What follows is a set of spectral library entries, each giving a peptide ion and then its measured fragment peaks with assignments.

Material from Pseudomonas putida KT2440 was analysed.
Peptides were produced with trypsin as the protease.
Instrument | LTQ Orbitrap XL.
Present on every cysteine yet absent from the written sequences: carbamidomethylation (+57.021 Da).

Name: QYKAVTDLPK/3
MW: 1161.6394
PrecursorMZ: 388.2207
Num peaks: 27
84.045 5 immonium Q-NH3
84.081 50 immonium K-NH3
86.097 25 immonium L/I
110.071 25
120.081 11
129.102 80 y1-H2O+
130.086 12 y1-NH3+
143.118 7
147.113 34 y1+
173.129 3 internal VT-CO
201.123 3 internal VT
226.154 14 y2-H2O+
239.113 15
244.165 100 y2+
272.665 37
273.156 10
357.251 17 y3+
379.702 22
382.216 3 prec-H2O+++
382.550 3 prec-NH3+++
456.227 12
472.274 17 y4+
474.232 39 b4-NH3+
538.305 6
573.317 41 y5+
605.309 6
743.417 3 y7+
Reliability: confident

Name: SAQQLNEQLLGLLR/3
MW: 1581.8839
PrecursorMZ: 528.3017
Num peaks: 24
110.071 2
120.081 21
129.065 4
129.102 4
131.081 14 a2+
136.075 8
159.077 10 b2+
159.091 6
175.119 22 y1+
240.098 5
244.092 4 internal NE
257.125 6 internal QQ
287.135 3 b3+
288.204 4 y2+
386.183 4
401.288 6 y3+
409.220 2
415.191 11 b4+
458.308 100 y4+
571.392 72 y5+
684.473 35 y6+
771.369 2 b7+
812.532 6 y7+
882.388 2 b8-NH3+
Reliability: confident

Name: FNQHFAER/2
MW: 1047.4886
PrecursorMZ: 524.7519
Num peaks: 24
86.097 5
101.072 6 immonium Q
104.053 9
110.072 100 immonium H
120.081 33 immonium F
129.103 10
175.119 29 y1+
262.119 5 b2+
371.201 36
375.198 2 y3+
385.189 3 y6-H2O++
385.686 3 y6-NH3++
421.703 9
433.203 9
451.218 6 y7++
456.703 5
506.235 6
522.266 18 y4+
597.298 17
634.298 15
659.323 20 y5+
705.335 32
728.338 23
787.388 3 y6+
Reliability: confident